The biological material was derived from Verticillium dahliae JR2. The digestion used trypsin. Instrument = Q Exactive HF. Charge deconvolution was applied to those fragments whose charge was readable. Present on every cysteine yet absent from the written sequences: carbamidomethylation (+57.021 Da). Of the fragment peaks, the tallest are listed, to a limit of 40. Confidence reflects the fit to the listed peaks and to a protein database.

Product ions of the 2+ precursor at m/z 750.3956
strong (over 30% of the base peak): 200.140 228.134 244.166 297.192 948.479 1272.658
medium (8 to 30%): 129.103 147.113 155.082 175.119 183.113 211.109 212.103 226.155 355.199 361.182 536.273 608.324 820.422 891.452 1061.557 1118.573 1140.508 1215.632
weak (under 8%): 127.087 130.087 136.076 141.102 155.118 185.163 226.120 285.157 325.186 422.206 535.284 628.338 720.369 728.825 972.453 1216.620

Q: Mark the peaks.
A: [(127.09, "internal GP-CO"), (129.10, "y1-H2O"), (130.09, "y1-NH3"), (136.08, "imm. Y"), (147.11, "y1"), (155.08, "internal GP"), (200.14, "a2"), (211.11, "b2-NH3"), (212.10, "internal GPG"), (226.16, "y2-H2O"), (228.13, "b2"), (244.17, "y2"), (285.16, "b3"), (325.19, "internal IGPG"), (355.20, "y3-H2O"), (422.21, "b5-NH3"), (535.28, "b6-NH3"), (536.27, "y4"), (608.32, "y12++"), (720.37, "b9-NH3"), (820.42, "y7"), (891.45, "y8"), (948.48, "y9"), (1061.56, "y10"), (1118.57, "y11"), (1215.63, "y12"), (1272.66, "y13")]

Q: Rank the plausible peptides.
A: NIGPGLGAGNIYEPK
Estimated confidence: 0.99
Alternatives: none

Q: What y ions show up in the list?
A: y1, y2, y4, y7, y8, y9, y10, y11, y12 and y13.

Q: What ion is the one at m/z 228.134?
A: The peak at m/z 228.134 belongs to b2, i.e. the first 2 residues (NI), charge 1+.

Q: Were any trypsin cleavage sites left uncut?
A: No, none.